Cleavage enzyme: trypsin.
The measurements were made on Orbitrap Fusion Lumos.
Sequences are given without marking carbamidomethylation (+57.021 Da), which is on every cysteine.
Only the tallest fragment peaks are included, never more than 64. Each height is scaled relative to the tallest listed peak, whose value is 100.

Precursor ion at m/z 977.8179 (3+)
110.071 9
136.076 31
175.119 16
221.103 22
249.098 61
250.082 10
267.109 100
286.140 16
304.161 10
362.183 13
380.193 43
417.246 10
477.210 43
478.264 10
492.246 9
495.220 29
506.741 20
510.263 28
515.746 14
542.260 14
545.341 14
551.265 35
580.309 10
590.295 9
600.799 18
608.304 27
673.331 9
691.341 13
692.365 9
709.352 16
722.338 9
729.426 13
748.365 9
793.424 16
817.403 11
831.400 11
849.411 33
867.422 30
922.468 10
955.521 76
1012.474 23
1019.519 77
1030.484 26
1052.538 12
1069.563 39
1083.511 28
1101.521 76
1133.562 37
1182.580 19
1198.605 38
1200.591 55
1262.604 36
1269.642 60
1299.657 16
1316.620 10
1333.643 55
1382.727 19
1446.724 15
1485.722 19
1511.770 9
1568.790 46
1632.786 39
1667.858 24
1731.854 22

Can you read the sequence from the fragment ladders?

With a charge of 3+, the precursor at m/z 977.8179 amounts to 2930.432 Da as a neutral molecule.

y series, reading in from the C-terminus, initial value water plus a proton (19.018):
y1 175.119: +156.101 = R
y2 304.161: +129.042 = E
y3 417.246: +113.085 = L/I
y4 545.341: +128.095 = K
y6 793.424: +248.083 = tentatively M(+15.99) + T, order unknown
y7 922.468: +129.044 = E
y8 1019.519: +97.051 = P
y9 1133.562: +114.043 = N
y10 1262.604: +129.042 = E
y11 1333.643: +71.039 = A
y12 1446.724: +113.081 = L/I
y(n) 1632.786: +186.062 = tentatively W, or A + D, or E + G, order unknown
y(n) 1731.854: +99.068 = V
Last y -> MH+ (whole peptide): 1199.59 = a gap, left open

b ions: N-terminus first, starting mass one proton (1.007):
b2 267.109: +266.102 = tentatively E + H, order unknown
b3 380.193: +113.084 = L/I
b4 495.220: +115.027 = D
b5 608.304: +113.084 = L/I
b6 709.352: +101.048 = T
b8 867.422: +158.070 = tentatively A + S, or G + T, order unknown
b9 1030.484: +163.062 = Y
b10 1101.521: +71.037 = A
b11 1200.591: +99.070 = V
b12 1299.657: +99.066 = V
b(n) 1485.722: +186.065 = tentatively W, or A + D, or E + G, order unknown

These singly charged ions give only part of the sequence: {266.102}LDLT{158.070}YAVV{186.065}LAENPE{248.083}KLER. Each L may be isoleucine.

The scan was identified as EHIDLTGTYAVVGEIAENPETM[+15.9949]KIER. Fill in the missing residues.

266.102 Da is EH, whose residues add up to 266.102.
158.070 Da is GT, whose residues add up to 158.069.
186.065 Da is GE, whose residues add up to 186.064.
248.083 Da is TM[+15.9949], whose residues add up to 248.083.
Peptide mass: 2930.433 Da (calculated).

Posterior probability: 99%
Peak assignments: 110.07 imm H; 136.08 imm Y; 175.12 y1; 249.10 b2-H2O; 267.11 b2; 286.14 internal VGE; 304.16 y2; 362.18 b3-H2O; 380.19 b3; 417.25 y3; 477.21 b4-H2O; 478.26 y8-CH4SO 2+; 495.22 b4; 506.74 b9-H2O 2+; 510.26 y8 2+; 515.75 b9 2+; 542.26 b10-H2O 2+; 545.34 y4; 551.27 b10 2+; 580.31 a5; 590.30 b5-H2O; 600.80 b11 2+; 608.30 b5; 691.34 b6-H2O; 709.35 b6; 729.43 y6-CH4SO; 748.37 b7-H2O; 793.42 y6; 849.41 b8-H2O; 867.42 b8; 922.47 y7; 955.52 y8-CH4SO; 1012.47 b9-H2O; 1019.52 y8; 1030.48 b9; 1069.56 y9-CH4SO; 1083.51 b10-H2O; 1101.52 b10; 1133.56 y9; 1182.58 b11-H2O; 1198.61 y10-CH4SO; 1200.59 b11; 1262.60 y10; 1269.64 y11-CH4SO; 1299.66 b12; 1316.62 y11-NH3; 1333.64 y11; 1382.73 y12-CH4SO; 1446.72 y12; 1485.72 b14; 1511.77 y13-CH4SO; 1568.79 y14-CH4SO; 1632.79 y14; 1667.86 y15-CH4SO; 1731.85 y15